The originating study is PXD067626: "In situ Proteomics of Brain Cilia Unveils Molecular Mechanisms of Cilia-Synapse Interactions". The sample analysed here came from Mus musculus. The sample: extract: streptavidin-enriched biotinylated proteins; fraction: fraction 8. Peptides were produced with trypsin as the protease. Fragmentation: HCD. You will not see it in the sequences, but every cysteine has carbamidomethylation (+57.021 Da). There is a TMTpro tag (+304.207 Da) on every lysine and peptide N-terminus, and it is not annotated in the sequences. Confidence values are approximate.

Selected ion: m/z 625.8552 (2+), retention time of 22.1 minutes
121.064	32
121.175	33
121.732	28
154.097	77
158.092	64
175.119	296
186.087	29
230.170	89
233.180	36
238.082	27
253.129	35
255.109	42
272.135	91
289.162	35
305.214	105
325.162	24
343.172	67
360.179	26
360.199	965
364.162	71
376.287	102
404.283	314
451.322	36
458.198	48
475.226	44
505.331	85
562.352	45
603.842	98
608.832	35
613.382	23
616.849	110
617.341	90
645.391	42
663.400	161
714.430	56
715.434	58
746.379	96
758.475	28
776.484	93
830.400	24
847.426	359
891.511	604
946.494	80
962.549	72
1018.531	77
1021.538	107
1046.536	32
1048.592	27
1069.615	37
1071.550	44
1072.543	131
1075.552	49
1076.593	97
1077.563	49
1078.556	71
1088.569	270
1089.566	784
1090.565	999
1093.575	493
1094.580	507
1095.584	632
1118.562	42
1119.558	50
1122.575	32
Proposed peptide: VTGTLDANR
Est. probability: 0.99
Other contenders: none
Mods: only the fixed ones | Formula: C46[13C]7H92N14[15N]2O18 | Calculated monoisotopic mass: 1249.6951 Da | Error: +0.6 ppm | Explained intensity: 44% | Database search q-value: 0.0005 | From protein: Fascin (Fscn1, Q61553) | Residues: 400-408 | Observed mass: 1249.696 Da
Interpreted peaks: 158.092 = y1-NH3, 175.119 = y1, 186.087 = AN internal, 272.135 = y2-NH3, 289.162 = y2, 305.214 = tag ion, 343.172 = y3-NH3, 360.199 = y3, 376.287 = a1, 404.283 = b1, 458.198 = y4-NH3, 475.226 = y4, 505.331 = b2, 562.352 = b3, 616.849 = precursor-H2O++, 617.341 = precursor-NH3++, 645.391 = b4-H2O, 663.400 = b4, 746.379 = y7, 758.475 = b5-H2O, 776.484 = b5, 830.400 = y8-NH3, 847.426 = y8, 891.511 = b6, 962.549 = b7, 1048.592 = a8, 1076.593 = b8